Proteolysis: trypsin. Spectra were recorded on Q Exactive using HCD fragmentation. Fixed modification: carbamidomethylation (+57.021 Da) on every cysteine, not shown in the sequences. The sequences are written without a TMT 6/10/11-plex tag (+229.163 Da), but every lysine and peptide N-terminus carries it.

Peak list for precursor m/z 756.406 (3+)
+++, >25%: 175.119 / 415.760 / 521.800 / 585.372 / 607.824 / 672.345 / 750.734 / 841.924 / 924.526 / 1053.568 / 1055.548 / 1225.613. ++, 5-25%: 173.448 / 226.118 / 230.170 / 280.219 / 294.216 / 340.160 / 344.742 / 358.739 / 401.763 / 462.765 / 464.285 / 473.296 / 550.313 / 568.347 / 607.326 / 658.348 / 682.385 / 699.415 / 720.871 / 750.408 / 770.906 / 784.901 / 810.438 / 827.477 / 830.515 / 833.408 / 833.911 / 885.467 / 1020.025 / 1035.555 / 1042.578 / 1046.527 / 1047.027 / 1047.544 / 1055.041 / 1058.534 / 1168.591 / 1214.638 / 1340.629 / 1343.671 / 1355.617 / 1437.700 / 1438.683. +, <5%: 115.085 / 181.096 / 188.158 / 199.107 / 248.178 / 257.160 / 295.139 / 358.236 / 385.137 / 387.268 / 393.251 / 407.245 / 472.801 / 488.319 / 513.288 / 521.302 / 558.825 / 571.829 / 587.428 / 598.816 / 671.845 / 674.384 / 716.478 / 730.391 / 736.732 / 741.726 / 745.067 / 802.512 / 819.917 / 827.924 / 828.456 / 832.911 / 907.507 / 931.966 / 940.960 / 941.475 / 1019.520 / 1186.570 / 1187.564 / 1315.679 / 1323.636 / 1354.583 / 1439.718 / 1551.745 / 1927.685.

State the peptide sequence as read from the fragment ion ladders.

The 3+ precursor at m/z 756.406 corresponds to a neutral mass of 2266.196 Da.

The y-ion series, read from the C-terminus, with a start of 19.018 (water plus a proton):
y1 175.119: +156.101 = R
y3 387.268: +212.149 = a gap that may be L/I + V (this step gives no order)
y4 488.319: +101.051 = T
y5 585.372: +97.053 = P
y6 699.415: +114.043 = N
y7 827.477: +128.062 = Q
y8 924.526: +97.049 = P
y9 1053.568: +129.042 = E
y10 1168.591: +115.023 = D
y11 1225.613: +57.022 = G
y12 1340.629: +115.016 = D
y13 1437.700: +97.071 = P
y14 1551.745: +114.045 = N
From the final y ion to the full peptide (MH+): 715.46 = a gap that may be E + K(+229.16), after taking off the terminal +229.16 (this step gives no order)

b series, reading in from the N-terminus, initial value a proton (1.007):
b1 587.428: +586.421 = K(+229.16) with the terminal +229.16
b2 716.478: +129.050 = E
b3 830.515: +114.037 = N
b5 1042.578: +212.063 = a gap that may be D + P (this step gives no order)
b7 1214.638: +172.060 = a gap that may be D + G (this step gives no order)
b8 1343.671: +129.033 = E

Result: KENPDGDEPQNPT[212.149]R, incomplete where a mass is shown.

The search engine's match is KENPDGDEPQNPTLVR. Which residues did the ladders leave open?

LV weighs 212.152, for the gap of 212.149.
The peptide's calculated mass is 2266.196 Da.

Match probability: 99%
Interpreted peaks: 175.119 -> y_1, 181.096 -> internal PT-H2O, 199.107 -> internal PT, 226.118 -> internal PQ, 230.170 -> intact tag, 257.160 -> y_2-NH3, 294.216 -> b_1++, 340.160 -> internal PQN, 358.739 -> b_2++, 385.137 -> internal PDGD, 387.268 -> y_3, 407.245 -> b_3-NH3++, 415.760 -> b_3++, 462.765 -> y_8++, 464.285 -> b_4++, 488.319 -> y_4, 513.288 -> b_5-NH3++, 521.800 -> b_5++, 550.313 -> b_6++, 568.347 -> y_5-NH3, 585.372 -> y_5, 587.428 -> b_1, 598.816 -> b_7-H2O++, 607.824 -> b_7++, 672.345 -> b_8++, 682.385 -> y_6-NH3, 699.415 -> y_6, 716.478 -> b_2, 720.871 -> b_9++, 750.408 -> prec-H2O+++, 750.734 -> prec-NH3+++, 784.901 -> b_10++, 802.512 -> a_3, 810.438 -> y_7-NH3, 827.477 -> y_7, 830.515 -> b_3, 832.911 -> b_11-H2O++, 833.408 -> b_11-NH3++, 833.911 -> b_11-NH3++ iso1, 841.924 -> b_11++, 907.507 -> y_8-NH3, 924.526 -> y_8, 931.966 -> b_13-H2O++, 940.960 -> b_13++, 1035.555 -> y_9-H2O, 1042.578 -> b_5, 1053.568 -> y_9, 1168.591 -> y_10, 1214.638 -> b_7, 1225.613 -> y_11, 1340.629 -> y_12, 1343.671 -> b_8, 1437.700 -> y_13, 1551.745 -> y_14